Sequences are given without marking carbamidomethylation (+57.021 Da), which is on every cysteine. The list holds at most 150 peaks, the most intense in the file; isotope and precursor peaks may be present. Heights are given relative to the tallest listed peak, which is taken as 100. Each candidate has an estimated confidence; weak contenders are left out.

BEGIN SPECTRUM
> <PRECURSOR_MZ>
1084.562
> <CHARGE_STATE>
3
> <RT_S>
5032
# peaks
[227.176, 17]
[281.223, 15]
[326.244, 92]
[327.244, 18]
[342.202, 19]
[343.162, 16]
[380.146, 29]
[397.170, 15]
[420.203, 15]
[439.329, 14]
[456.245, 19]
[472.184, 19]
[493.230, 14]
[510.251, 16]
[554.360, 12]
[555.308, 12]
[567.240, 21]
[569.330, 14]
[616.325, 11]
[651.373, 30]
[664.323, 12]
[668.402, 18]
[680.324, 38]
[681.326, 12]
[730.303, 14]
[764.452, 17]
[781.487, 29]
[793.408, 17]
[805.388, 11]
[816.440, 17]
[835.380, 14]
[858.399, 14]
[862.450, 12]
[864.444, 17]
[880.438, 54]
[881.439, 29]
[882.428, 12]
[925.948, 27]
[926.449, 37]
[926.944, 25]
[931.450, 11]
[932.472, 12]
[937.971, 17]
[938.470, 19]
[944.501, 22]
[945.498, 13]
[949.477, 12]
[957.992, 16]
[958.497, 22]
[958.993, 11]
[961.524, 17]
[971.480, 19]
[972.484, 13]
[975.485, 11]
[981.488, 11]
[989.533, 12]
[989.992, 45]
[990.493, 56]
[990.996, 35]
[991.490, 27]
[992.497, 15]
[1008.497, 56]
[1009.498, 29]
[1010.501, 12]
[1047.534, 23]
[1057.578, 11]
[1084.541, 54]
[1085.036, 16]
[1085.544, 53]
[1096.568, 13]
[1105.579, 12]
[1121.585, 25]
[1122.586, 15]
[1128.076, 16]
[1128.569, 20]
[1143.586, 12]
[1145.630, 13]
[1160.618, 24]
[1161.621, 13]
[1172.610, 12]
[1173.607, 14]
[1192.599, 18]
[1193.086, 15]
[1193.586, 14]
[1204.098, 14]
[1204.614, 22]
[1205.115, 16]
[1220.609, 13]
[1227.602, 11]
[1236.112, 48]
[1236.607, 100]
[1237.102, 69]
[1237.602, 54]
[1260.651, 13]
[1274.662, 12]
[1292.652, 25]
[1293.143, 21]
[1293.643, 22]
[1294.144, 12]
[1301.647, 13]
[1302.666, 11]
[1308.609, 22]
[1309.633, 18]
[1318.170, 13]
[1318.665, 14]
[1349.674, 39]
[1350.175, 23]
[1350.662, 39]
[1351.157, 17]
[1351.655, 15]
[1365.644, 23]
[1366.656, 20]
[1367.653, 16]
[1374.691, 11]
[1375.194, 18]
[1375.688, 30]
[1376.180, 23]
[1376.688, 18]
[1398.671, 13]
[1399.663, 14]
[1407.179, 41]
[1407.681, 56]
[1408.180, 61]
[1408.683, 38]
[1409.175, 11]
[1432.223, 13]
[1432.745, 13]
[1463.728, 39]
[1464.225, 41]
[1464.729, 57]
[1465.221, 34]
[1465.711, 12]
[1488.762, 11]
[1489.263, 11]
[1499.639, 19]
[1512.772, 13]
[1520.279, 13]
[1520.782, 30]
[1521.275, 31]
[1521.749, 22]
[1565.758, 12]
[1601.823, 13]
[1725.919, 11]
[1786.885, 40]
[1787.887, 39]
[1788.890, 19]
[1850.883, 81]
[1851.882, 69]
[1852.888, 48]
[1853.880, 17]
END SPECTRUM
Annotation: int(LL) = 227.18; b3 = 326.24; b3+i = 327.24; int(LLD) = 342.20; int(LDN) = 343.16; int(SEY) = 380.15; y3 = 420.20; b4 = 439.33; int(LLDN) = 456.25; int(LSEY) = 493.23; b5 = 554.36; y4 = 567.24; y5-CH4SO = 616.33; b6-NH3 = 651.37; b6 = 668.40; y5 = 680.32; y5+i = 681.33; b7-NH3 = 764.45; b7 = 781.49; y6 = 793.41; y7-CH4SO = 816.44; y7 = 880.44; y7+i = 881.44; y16^2 = 925.95; y16^2+i = 926.45; y16^2+2i = 926.94; y8-CH4SO = 944.50; y8-CH4SO+i = 945.50; y17-CH4SO^2 = 957.99; y17-CH4SO^2+i = 958.50; y17-CH4SO^2+2i = 958.99; y17-NH3^2 = 981.49; y17^2 = 989.99; y17^2+i = 990.49; y17^2+2i = 991.00; y17^2+3i = 991.49; y8 = 1008.50; y8+i = 1009.50; y8+2i = 1010.50; y9-CH4SO = 1057.58; y9 = 1121.59; y9+i = 1122.59; y19^2 = 1128.08; y19^2+i = 1128.57; b10-NH3 = 1143.59; b10 = 1160.62; b10+i = 1161.62; y10-CH4SO = 1172.61; y10-CH4SO+i = 1173.61; y20^2 = 1192.60; y20^2+i = 1193.09; y20^2+2i = 1193.59; y21-CH4SO^2 = 1204.10; y21-CH4SO^2+i = 1204.61; y21-CH4SO^2+2i = 1205.12; y21-NH3^2 = 1227.60; y21^2 = 1236.11; y10 = 1236.61; y10+i = 1237.60; y22-CH4SO^2 = 1260.65; y22^2 = 1292.65; y22^2+i = 1293.14; y22^2+2i = 1293.64; y22^2+3i = 1294.14; y11-CH4SO = 1301.65; y11-CH4SO+i = 1302.67; y23^2 = 1349.67; y23^2+i = 1350.18; y23^2+2i = 1350.66; y23^2+3i = 1351.16; y11 = 1365.64; y11+i = 1366.66; y11+2i = 1367.65; y24-CH4SO^2 = 1375.19; y24-CH4SO^2+i = 1375.69; y24-CH4SO^2+2i = 1376.18; y24-CH4SO^2+3i = 1376.69; y24-NH3^2 = 1398.67; y24^2 = 1407.18; y24^2+i = 1407.68; y24^2+2i = 1408.18; y24^2+3i = 1408.68; y25^2 = 1463.73; y25^2+i = 1464.23; y25^2+2i = 1464.73; y25^2+3i = 1465.22; y26^2 = 1520.28; y26^2+i = 1520.78; y26^2+2i = 1521.28; y13 = 1565.76; y16-CH4SO = 1786.89; y16-CH4SO+i = 1787.89; y16-CH4SO+2i = 1788.89; y16 = 1850.88; y16+i = 1851.88; y16+2i = 1852.89; y16+3i = 1853.88
Plausible peptides:
1) VLLLDNLSEYIKPGMSIEDIQSIIM(+15.99)NMR - fairly high, 90%
2) VLLLDNLSEYIKPGMSIEDIQSIIMNM(+15.99)R - very low, 5%
Modifications: oxidation on M25; Formula: C142H239N35O45S3; Calculated mass: 3250.6651 Da; Explained intensity: 75%; Cleavages seen: 21 of 27; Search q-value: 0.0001; Protein's organism: Photorhabdus laumondii; Precursor neutral mass: 3250.664 Da; Order not shown by the fragments: V1-L2, P13-M15, S16-I17, N26-R28

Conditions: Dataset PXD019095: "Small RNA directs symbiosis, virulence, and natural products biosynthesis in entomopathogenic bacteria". organism=Photorhabdus laumondii. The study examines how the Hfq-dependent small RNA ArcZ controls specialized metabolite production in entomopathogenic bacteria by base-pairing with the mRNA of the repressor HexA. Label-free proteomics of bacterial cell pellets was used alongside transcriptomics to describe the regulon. Protein cleavage by trypsin. The experiment used Q Exactive as its mass spectrometer.